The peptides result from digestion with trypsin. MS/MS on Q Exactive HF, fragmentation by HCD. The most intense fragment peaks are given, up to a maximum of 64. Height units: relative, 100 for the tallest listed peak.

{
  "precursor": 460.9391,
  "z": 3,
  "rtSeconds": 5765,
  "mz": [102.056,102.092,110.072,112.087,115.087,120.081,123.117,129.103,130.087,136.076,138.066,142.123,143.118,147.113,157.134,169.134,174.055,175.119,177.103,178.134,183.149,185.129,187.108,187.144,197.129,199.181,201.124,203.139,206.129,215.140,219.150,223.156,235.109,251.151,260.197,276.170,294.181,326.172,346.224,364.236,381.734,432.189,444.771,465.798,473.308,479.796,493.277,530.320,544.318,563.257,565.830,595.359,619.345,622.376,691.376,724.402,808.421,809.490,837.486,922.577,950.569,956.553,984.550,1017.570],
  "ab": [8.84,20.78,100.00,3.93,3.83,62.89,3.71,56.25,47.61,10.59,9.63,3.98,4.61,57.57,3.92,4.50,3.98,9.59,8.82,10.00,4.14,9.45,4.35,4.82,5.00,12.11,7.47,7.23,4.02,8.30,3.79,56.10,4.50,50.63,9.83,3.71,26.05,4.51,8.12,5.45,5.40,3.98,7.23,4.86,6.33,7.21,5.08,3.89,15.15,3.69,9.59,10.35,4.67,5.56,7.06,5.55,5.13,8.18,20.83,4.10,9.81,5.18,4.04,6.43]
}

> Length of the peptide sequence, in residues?
Residues: 11.

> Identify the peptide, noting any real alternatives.
HLIELRPVEFK, 0.99

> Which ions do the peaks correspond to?
102.056: E immonium
110.072: H immonium
112.087: R-NH3 immonium
120.081: F immonium
129.103: y1-H2O
130.087: y1-NH3
147.113: y1
169.134: int(PV-CO)
197.129: int(PV)
223.156: a2
251.151: b2
276.170: y2-H2O
294.181: y2
326.172: int(PVE)
346.224: b3-H2O
364.236: b3
381.734: b6++
444.771: y7++
479.796: b8++
493.277: b4
544.318: b9++
565.830: y9++
619.345: y5
622.376: y10++
1017.570: y8

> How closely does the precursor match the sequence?
The calculated m/z comes out at 460.9381, for an error of +2.1 ppm.

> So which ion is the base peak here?
The peak at m/z 110.072 belongs to H immonium, i.e. the immonium ion of histidine.

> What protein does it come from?
39S ribosomal protein L30, mitochondrial (mrpl-30, Q9UA63, Caenorhabditis elegans), residues 110 to 120.